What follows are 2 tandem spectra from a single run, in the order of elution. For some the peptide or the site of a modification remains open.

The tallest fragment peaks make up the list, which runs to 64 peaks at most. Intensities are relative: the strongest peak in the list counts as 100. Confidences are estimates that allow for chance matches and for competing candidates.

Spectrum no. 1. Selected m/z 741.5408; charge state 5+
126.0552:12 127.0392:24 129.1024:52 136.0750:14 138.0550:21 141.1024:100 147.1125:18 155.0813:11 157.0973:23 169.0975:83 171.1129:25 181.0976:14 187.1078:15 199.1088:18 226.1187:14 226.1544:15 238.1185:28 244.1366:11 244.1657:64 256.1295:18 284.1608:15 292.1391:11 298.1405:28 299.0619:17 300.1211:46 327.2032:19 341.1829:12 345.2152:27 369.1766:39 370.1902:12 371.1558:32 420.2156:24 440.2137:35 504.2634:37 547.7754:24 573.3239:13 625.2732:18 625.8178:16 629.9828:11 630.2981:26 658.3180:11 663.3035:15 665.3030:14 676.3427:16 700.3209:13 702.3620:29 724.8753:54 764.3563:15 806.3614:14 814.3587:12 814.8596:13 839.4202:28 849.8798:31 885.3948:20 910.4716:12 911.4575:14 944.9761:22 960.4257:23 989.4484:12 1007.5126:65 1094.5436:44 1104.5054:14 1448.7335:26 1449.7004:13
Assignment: unidentified

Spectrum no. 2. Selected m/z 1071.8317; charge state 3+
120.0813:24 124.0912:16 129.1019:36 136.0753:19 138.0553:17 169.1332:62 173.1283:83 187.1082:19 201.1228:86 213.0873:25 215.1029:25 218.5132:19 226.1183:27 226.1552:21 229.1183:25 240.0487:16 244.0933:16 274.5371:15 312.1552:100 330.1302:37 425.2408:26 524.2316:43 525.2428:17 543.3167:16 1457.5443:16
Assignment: no reliable match

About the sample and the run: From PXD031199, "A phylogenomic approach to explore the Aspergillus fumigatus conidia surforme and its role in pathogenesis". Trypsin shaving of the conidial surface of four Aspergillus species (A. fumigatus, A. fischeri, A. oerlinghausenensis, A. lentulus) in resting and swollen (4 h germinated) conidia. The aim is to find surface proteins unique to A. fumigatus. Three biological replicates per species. Experimental condition: material: conidial surface peptides (trypsin shaving); medium: potato dextrose agar. The peptides result from digestion with trypsin. The peptides were measured on Q Exactive HF.